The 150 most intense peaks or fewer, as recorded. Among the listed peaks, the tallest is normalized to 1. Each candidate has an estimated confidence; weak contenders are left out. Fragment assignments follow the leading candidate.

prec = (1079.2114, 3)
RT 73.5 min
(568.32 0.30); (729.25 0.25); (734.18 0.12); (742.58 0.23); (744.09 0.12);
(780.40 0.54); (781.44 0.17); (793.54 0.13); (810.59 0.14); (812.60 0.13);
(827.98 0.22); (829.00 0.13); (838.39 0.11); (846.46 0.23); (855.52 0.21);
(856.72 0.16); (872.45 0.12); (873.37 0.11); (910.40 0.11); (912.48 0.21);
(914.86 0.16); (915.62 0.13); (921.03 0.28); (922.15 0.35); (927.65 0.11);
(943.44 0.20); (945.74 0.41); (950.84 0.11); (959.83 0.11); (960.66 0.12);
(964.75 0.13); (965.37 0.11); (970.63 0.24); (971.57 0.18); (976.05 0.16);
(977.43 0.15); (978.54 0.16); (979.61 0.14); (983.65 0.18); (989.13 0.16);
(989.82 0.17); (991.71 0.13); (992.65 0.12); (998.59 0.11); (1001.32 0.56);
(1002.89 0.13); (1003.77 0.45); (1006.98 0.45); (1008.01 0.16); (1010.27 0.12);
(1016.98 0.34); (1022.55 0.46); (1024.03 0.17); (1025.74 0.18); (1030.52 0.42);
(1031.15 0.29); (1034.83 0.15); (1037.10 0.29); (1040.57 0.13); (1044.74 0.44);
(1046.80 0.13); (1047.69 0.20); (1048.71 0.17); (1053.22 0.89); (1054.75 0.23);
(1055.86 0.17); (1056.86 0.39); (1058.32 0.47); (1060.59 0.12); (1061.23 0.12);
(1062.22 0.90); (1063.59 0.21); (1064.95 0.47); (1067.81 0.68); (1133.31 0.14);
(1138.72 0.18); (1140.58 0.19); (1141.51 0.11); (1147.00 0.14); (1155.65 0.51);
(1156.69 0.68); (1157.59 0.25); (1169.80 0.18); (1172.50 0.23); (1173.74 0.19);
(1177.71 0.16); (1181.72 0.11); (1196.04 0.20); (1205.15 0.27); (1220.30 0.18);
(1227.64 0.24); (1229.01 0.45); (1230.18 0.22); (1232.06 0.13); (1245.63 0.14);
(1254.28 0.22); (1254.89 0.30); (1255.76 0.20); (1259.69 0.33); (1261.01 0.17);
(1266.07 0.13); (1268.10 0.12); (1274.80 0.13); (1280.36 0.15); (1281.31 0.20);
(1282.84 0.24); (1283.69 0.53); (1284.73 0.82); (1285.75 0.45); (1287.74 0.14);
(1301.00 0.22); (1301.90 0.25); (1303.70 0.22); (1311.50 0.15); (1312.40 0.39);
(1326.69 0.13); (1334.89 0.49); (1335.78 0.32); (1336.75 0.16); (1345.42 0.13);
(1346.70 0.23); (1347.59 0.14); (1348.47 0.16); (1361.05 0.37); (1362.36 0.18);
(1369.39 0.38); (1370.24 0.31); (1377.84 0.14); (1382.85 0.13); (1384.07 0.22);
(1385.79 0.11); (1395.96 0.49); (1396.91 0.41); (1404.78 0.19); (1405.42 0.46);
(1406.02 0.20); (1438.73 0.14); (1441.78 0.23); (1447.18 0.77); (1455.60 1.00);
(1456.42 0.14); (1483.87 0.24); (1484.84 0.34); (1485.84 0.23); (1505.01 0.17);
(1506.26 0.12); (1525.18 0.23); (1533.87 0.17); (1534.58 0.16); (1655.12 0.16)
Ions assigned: 568.32: y5+; 780.40: y7+ +PD; 943.44: y8+ +Y; 1172.50: y10+ +TQ; 1259.69: y11+ +S; 1346.70: y12+ +S; 1483.87: y13+ +H; 827.98: y15++ +GN; 921.03: y16++ +W; 977.43: y17++ +I; 1140.58: y20++ +NVI; 1254.28: y22++ +VK; 1369.39: y24++ +DD; 1404.78: y25++ +A; 1455.60: y26++ +T; 1505.01: y27++ +V; 1003.77: y27+++; 1022.55: y28+++ +G; 729.25: b7+; 1282.84: b12+; 945.74: b17++; 989.13: b18++ +S; 1229.01: b22++; 1334.89: b24++ +PD; 1006.98: b27+++ +VNH; 1395.96: b13+ or y25-H2O++; 781.44: y7+ M+1; 1347.59: y12+ M+1
Suggested sequence: [Carbamidomethyl]-LGVTADDVKNVIIWGNHSSTQYPDVNHAK
Match confidence: tentative
Observed mass: 3234.612 Da

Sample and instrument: Sample species: Mus musculus. Digestion was done with trypsin. Precursors were fragmented using CID; instrument: LTQ Orbitrap Elite. Fragments were measured at unit resolution, so match them within 0.5 m/z.